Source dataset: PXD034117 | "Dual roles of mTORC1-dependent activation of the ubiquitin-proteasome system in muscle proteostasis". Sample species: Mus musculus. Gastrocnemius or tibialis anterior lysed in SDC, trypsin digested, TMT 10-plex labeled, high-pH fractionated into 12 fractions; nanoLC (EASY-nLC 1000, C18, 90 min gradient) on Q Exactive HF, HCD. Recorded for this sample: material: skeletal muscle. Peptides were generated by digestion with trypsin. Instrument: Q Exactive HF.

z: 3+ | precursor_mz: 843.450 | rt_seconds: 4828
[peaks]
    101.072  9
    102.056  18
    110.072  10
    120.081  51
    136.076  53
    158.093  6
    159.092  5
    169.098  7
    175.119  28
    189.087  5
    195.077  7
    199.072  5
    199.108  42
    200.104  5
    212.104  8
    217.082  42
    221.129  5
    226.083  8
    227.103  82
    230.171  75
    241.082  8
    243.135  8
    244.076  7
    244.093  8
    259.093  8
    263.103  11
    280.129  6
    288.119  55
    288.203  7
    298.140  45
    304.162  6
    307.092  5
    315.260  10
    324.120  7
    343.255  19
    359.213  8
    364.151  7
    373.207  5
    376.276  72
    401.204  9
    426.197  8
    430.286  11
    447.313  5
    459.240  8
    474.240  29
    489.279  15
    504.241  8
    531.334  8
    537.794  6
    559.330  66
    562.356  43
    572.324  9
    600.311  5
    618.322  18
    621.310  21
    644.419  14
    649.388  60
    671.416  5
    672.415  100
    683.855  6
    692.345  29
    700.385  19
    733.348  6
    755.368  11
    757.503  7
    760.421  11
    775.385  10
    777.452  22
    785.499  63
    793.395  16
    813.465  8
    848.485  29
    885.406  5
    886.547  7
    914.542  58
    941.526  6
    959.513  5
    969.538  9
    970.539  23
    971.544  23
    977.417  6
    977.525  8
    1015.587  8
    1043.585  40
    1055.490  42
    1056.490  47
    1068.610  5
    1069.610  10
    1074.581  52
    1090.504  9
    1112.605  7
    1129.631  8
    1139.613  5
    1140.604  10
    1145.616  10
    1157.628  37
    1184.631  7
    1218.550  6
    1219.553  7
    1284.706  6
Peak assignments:
y1: 376.276
y2: 562.356
y3: 649.388
y4: 777.452
y5: 848.485
y6: 977.525
y7: 1074.581
y7^2: 537.794
y8: 1145.616
b1: 343.255
b2: 430.286
b3: 559.330
b4: 672.415
b5: 785.499
b6: 914.542
b7: 1043.585
b8: 1157.628
y4-NH3: 760.421
y6-H2O: 959.513
b8-H2O: 1139.613
b8-NH3: 1140.604
a1: 315.260
a3: 531.334
a4: 644.419
a5: 757.503
a6: 886.547
a7: 1015.587
a8: 1129.631
internal PEA-H2O: 280.129
internal PEA: 298.140
internal PEAQ: 426.197
immonium Q: 101.072
immonium E: 102.056
immonium W: 159.092
tag ion: 230.171
ID: (tmt)-LSELLEENPEAPEAQSWK(tmt) - 99%
Mods: a TMT 6/10/11-plex tag on the N-terminus and a TMT 6/10/11-plex tag on K18 | Monoisotopic mass: 2527.3212 Da | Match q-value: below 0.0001 | Protein: Dystonin (Dst, Q91ZU6) | Location: 4510-4527 | Species: Mus musculus | Observed mass: 2527.328 Da | Stretches of unproven order: P9-E10